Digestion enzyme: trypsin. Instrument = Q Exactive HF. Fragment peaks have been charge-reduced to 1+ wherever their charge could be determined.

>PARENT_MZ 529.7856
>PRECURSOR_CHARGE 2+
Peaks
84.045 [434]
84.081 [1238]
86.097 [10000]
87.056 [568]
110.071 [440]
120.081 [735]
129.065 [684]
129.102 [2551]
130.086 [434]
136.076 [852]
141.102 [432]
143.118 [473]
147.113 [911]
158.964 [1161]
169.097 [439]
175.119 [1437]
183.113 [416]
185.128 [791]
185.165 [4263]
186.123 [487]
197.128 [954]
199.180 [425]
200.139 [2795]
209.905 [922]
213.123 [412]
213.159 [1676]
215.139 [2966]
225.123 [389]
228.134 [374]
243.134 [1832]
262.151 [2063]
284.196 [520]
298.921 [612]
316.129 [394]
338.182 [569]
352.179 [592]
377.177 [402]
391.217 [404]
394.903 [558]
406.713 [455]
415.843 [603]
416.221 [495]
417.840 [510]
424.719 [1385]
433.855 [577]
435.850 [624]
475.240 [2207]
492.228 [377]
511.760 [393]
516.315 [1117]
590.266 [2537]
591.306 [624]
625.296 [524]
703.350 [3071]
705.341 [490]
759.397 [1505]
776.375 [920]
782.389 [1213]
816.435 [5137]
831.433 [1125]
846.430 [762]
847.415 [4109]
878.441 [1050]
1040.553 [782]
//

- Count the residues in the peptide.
  A total of 8 residues.

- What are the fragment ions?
  175.119: y1 +R
338.182: y2 +Y
475.240: y3 +H
590.266: y4 +D
703.350: y5 +L
352.179: y5^2
816.435: y6 +I
243.134: b2 +EI
225.123: b2-H2O
215.139: a2
84.045: Imm-E-H2O
86.097: Imm-L/I
110.071: Imm-H
136.076: Imm-Y

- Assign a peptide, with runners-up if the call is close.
    EIILDHYR (0.99)

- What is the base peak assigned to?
  m/z 86.097 is identified as Imm-L/I, representing the immonium ion of leucine or isoleucine.

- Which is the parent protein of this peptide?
  SUF system FeS cluster assembly protein (nifU, A0A060HJP3), residues 8 to 15.